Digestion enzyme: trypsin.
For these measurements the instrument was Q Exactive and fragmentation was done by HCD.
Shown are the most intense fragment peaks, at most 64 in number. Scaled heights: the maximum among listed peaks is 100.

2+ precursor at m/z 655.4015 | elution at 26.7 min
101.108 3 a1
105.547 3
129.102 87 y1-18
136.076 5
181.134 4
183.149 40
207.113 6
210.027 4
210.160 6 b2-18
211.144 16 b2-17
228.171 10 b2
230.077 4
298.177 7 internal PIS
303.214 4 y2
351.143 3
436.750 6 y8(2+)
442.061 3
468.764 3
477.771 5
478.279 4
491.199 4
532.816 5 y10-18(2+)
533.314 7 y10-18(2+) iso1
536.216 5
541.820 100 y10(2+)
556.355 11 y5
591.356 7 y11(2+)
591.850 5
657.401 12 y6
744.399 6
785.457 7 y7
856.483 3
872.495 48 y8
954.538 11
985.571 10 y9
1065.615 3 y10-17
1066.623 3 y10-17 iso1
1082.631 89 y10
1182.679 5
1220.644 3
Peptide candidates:
1. KVPISQTGPVRK - very high
Molecular formula: C58H104N18O16
Explained intensity: 78%
Bond coverage: 8 of 11
Residues the ladder does not order: G8-V10, R11-K12